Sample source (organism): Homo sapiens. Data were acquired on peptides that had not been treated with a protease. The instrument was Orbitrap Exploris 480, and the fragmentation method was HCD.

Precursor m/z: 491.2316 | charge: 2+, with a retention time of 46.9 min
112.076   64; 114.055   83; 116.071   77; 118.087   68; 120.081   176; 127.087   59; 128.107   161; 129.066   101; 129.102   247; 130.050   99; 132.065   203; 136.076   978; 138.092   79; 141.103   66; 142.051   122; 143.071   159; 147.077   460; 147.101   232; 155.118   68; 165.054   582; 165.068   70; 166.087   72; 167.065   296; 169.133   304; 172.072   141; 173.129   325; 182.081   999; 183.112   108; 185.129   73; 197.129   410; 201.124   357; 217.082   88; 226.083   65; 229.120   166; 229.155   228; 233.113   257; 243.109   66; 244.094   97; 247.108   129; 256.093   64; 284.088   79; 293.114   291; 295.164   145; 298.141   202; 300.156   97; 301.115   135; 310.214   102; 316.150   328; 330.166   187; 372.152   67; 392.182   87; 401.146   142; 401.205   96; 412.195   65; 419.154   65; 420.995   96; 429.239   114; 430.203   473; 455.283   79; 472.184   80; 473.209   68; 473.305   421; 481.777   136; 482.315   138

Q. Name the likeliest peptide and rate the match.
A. VTDLAGNEY
Confidence: 0.98

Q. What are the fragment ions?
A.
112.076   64 [unassigned]; 114.055   83 [unassigned]; 116.071   77 [unassigned]; 118.087   68 [unassigned]; 120.081   176 [unassigned]; 127.087   59 [unassigned]; 128.107   161 [unassigned]; 129.066   101 [unassigned]; 129.102   247 [unassigned]; 130.050   99 [unassigned]; 132.065   203 [unassigned]; 136.076   978 [immonium Y]; 138.092   79 [unassigned]; 141.103   66 [unassigned]; 142.051   122 [unassigned]; 143.071   159 [unassigned]; 147.077   460 [unassigned]; 147.101   232 [unassigned]; 155.118   68 [unassigned]; 165.054   582 [unassigned]; 165.068   70 [unassigned]; 166.087   72 [unassigned]; 167.065   296 [unassigned]; 169.133   304 [unassigned]; 172.072   141 [unassigned]; 173.129   325 [a2]; 182.081   999 [y1]; 183.112   108 [b2-H2O]; 185.129   73 [unassigned]; 197.129   410 [unassigned]; 201.124   357 [b2]; 217.082   88 [unassigned]; 226.083   65 [unassigned]; 229.120   166 [unassigned]; 229.155   228 [unassigned]; 233.113   257 [unassigned]; 243.109   66 [AGN internal]; 244.094   97 [unassigned]; 247.108   129 [unassigned]; 256.093   64 [unassigned]; 284.088   79 [unassigned]; 293.114   291 [y2-H2O]; 295.164   145 [unassigned]; 298.141   202 [b3-H2O]; 300.156   97 [DLA internal]; 301.115   135 [GNE internal]; 310.214   102 [unassigned]; 316.150   328 [b3]; 330.166   187 [TDL internal]; 372.152   67 [AGNE internal]; 392.182   87 [unassigned]; 401.146   142 [unassigned]; 401.205   96 [TDLA internal]; 412.195   65 [unassigned]; 419.154   65 [unassigned]; 420.995   96 [unassigned]; 429.239   114 [b4]; 430.203   473 [unassigned]; 455.283   79 [unassigned]; 472.184   80 [unassigned]; 473.209   68 [unassigned]; 473.305   421 [unassigned]; 481.777   136 [unassigned]; 482.315   138 [unassigned]

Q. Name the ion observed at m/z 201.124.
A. For m/z 201.124, the assignment is b2: the first 2 residues (VT), charge 1+.

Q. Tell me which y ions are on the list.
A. y1.

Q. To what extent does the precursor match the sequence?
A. The mass error is +3.6 ppm, as the calculated m/z is 491.2298.

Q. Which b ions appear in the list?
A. b2, b3 and b4.